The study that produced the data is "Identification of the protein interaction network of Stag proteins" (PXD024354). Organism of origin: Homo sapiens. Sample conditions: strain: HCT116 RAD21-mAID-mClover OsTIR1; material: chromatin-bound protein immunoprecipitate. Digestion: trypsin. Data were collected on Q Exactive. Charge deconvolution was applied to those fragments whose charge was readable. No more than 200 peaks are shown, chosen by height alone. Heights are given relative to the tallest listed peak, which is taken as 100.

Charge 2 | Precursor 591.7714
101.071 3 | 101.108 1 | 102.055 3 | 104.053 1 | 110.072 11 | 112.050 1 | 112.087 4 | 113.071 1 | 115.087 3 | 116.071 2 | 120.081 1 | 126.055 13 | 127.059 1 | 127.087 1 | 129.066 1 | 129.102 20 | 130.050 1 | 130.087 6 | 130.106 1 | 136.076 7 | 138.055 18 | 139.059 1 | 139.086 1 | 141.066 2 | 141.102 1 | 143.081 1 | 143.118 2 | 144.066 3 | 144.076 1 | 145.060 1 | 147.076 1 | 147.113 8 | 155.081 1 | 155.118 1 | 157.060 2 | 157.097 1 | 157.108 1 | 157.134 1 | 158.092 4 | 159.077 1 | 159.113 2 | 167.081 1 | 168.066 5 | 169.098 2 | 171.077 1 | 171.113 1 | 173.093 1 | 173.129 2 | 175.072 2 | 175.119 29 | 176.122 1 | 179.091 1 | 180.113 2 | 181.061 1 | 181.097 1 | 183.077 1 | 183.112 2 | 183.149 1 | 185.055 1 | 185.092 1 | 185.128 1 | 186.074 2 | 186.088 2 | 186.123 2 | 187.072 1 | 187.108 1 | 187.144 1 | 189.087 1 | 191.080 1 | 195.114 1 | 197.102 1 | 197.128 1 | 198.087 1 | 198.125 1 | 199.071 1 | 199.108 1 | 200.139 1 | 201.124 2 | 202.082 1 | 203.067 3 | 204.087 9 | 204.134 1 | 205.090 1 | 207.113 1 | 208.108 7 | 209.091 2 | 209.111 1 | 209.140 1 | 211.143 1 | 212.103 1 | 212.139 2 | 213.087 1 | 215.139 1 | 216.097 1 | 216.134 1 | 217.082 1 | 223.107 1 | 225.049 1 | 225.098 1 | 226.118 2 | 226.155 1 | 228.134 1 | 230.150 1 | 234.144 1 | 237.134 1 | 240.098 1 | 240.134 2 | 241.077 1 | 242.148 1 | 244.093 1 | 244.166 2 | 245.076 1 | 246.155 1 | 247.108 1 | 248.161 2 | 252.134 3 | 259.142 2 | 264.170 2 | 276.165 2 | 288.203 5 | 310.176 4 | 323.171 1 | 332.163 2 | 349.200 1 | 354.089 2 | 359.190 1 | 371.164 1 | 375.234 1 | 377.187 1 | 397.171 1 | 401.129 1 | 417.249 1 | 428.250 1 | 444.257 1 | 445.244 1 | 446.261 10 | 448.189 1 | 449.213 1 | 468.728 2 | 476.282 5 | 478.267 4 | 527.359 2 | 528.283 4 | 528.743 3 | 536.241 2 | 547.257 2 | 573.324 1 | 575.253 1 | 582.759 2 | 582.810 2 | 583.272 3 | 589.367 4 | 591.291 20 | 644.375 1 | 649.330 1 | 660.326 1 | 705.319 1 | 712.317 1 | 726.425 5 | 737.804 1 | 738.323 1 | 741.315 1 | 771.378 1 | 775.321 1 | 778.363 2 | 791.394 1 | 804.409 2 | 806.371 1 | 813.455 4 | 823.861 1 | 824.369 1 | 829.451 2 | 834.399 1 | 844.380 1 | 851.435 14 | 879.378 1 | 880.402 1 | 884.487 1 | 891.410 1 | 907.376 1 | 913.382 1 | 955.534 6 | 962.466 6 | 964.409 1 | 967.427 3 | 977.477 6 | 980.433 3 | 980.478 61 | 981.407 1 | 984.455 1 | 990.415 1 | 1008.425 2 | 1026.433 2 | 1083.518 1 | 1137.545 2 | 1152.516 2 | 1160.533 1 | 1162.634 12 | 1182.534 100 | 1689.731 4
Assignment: not identified
Neutral mass: 1181.528 Da